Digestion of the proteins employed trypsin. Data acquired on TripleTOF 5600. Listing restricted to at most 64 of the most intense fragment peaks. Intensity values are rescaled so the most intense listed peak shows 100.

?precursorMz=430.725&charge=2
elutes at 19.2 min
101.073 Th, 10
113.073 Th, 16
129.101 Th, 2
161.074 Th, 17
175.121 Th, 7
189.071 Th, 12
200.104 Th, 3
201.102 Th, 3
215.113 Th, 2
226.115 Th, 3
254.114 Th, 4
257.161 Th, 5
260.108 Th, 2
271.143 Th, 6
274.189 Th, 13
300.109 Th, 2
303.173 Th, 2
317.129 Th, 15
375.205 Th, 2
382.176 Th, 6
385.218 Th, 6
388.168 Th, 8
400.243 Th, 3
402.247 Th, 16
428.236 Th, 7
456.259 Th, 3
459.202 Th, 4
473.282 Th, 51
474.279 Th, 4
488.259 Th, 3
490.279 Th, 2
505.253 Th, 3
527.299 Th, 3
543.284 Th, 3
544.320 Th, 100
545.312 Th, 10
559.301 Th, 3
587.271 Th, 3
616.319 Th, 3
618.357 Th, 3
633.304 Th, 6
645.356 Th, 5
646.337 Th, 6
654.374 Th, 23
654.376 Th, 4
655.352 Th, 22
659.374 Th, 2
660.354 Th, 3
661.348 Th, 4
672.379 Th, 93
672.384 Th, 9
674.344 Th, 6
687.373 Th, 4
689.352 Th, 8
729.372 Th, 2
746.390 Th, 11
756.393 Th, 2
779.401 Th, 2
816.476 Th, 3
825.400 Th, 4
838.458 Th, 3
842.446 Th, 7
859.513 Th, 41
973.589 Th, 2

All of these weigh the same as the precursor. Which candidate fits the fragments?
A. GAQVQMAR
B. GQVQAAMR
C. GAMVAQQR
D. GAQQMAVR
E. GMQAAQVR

E

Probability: 99%
Peak labels:
mz,ion
101.073,immonium Q
161.074,a2
175.121,y1
189.071,b2
200.104,internal QA
257.161,y2-NH3
260.108,internal MQ
271.143,internal QAA
274.189,y2
317.129,b3
385.218,y3-NH3
388.168,b4
402.247,y3
456.259,y4-NH3
459.202,b5
473.282,y4
527.299,y5-NH3
544.320,y5
587.271,b6
655.352,y6-NH3
672.379,y6